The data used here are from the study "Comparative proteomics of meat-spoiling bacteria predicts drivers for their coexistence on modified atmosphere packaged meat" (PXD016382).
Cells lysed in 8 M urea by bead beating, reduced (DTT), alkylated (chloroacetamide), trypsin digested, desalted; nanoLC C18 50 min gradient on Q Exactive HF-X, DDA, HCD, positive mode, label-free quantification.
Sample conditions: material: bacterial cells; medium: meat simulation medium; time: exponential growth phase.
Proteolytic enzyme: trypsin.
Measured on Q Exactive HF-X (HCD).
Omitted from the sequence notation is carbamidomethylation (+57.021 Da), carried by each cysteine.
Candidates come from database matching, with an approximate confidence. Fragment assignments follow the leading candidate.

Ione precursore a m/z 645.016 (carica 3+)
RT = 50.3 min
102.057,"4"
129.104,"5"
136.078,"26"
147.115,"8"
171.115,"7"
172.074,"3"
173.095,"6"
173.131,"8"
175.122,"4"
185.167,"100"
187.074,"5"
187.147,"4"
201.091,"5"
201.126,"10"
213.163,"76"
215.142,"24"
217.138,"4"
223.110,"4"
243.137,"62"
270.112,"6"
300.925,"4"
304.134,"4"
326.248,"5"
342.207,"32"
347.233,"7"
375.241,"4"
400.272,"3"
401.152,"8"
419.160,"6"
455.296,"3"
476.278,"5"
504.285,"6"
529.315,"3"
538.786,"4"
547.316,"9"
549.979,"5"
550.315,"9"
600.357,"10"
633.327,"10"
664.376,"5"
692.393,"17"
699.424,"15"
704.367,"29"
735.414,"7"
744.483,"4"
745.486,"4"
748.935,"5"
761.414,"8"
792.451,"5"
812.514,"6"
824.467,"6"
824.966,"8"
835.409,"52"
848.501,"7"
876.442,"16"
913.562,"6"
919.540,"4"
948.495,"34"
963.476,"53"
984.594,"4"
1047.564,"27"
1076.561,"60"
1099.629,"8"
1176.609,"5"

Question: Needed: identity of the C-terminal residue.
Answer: Lysine, symbol K.

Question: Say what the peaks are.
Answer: 102.057 = a1, 129.104 = y1-H2O, 136.078 = immonium Y, 147.115 = y1, 187.074 = b2, 400.272 = y3, 419.160 = b4-H2O, 529.315 = y4, 550.315 = y10²⁺, 600.357 = y5, 692.393 = y13²⁺, 699.424 = y6, 748.935 = y14²⁺, 792.451 = y15²⁺, 812.514 = y7, 913.562 = y8, 984.594 = y9, 1099.629 = y10

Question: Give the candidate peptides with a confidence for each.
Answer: EGYSLGNIDATIVAERPK
Confidence in the match: 0.99
Probably co-isolated: LEVIMAEESLR, 2+, precursor 645.35. Ions: 175.122 = y1, 243.137 = b2, 342.207 = b3, 375.241 = y3, 455.296 = b4, 504.285 = y4, 633.327 = y5, 704.367 = y6, 835.409 = y7, 948.495 = y8, 1047.564 = y9, 1176.609 = y10